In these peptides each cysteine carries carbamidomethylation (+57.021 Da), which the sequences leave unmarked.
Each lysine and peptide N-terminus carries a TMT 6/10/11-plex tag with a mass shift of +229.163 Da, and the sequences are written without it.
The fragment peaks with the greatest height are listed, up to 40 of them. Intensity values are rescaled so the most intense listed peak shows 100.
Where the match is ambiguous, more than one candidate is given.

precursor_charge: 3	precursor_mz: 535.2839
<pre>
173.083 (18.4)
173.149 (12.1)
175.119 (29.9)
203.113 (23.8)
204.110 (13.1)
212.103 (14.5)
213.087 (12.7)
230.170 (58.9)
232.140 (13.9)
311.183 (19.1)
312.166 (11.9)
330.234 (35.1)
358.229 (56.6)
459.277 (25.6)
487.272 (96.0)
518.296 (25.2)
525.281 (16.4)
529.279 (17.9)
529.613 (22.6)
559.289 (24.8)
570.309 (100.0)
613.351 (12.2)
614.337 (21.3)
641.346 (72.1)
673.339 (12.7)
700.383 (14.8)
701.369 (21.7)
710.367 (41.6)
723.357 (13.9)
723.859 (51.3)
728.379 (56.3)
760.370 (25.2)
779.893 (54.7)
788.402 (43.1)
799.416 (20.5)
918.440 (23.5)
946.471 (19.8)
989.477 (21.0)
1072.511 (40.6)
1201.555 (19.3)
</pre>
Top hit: GSGGGGGGGGGGRGGRGR via the M+2 peak - 0.60 or GEVWGAGYRSHR - 0.20 or other - 0.20
Neutral mass: 1602.830 Da (M+2 peak)
Assigned peaks (top candidate): y1 = 175.119; y2 = 232.140; y13^2+ = 529.279; b7-H2O = 641.346; whole tag = 230.170

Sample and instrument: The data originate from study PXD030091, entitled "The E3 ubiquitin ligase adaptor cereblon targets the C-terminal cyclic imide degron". Organisms in this study: Homo sapiens and Bos taurus. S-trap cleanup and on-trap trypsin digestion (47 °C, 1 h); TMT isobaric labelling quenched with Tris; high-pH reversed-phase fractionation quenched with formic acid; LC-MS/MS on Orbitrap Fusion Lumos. Conditions of this sample: strain: HEK293T; material: cells. Digestion was done with trypsin. Acquisition details: instrument Orbitrap Fusion Lumos, fragmentation HCD.